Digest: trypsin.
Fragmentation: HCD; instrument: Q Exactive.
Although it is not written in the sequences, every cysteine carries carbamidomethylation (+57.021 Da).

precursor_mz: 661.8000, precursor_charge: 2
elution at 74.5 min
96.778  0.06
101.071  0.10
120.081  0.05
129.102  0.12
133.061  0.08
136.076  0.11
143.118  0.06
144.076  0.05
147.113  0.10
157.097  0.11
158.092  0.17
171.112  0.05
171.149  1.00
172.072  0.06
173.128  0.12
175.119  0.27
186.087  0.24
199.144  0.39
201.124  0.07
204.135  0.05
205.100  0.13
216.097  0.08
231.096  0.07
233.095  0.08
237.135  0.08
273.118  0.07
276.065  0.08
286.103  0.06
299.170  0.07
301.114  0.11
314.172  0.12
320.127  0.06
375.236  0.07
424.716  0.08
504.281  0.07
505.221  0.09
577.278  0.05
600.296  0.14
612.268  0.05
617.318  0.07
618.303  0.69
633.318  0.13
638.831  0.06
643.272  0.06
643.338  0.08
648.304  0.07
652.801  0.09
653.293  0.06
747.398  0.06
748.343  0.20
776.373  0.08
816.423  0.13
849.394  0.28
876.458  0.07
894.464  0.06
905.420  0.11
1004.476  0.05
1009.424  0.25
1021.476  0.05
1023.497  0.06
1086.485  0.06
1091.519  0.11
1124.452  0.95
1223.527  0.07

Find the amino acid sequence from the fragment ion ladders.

Precursor record: m/z 661.8000 | charge 2+ | neutral mass 1321.585 Da.

Stepping through the y ions from the C-terminus, beginning from water plus a proton (19.018):
y1 175.119: +156.101 = R
y3 375.236: +200.117 = a gap that may be L/I + S, or T + V (this step gives no order)
y4 504.281: +129.045 = E
y5 633.318: +129.037 = E
y6 748.343: +115.025 = D
y7 849.394: +101.051 = T
y8 1009.424: +160.030 = C(+57.02)
y9 1124.452: +115.028 = D
y10 1223.527: +99.075 = V
Intact peptide (MH+) less the final y ion: 99.07 = V

Series: b; read from: N-terminus; start: a proton (1.007):
b2 199.144: +198.137 = maybe V + V
b3 314.172: +115.028 = D

Partial sequence: VVDCTDEE{200.117}R.

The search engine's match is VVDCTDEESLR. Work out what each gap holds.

- SL: calculated 200.116, observed 200.117
Its calculated mass is 1321.582 Da, and the precursor gives 1321.585.

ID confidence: almost certain
Peak assignments: 175.119 -> y1 +R, 375.236 -> y3 +SL, 504.281 -> y4 +E, 633.318 -> y5 +E, 748.343 -> y6 +D, 849.394 -> y7 +T, 1009.424 -> y8 +C, 505.221 -> y8(2+), 1124.452 -> y9 +D, 1223.527 -> y10 +V, 612.268 -> y10(2+), 199.144 -> b2 +VV, 314.172 -> b3 +D, 158.092 -> y1-NH3, 171.149 -> a2, 652.801 -> precursor-H2O(2+), 653.293 -> precursor-NH3(2+), 173.128 -> int. SL-CO, 201.124 -> int. SL, 276.065 -> int. DC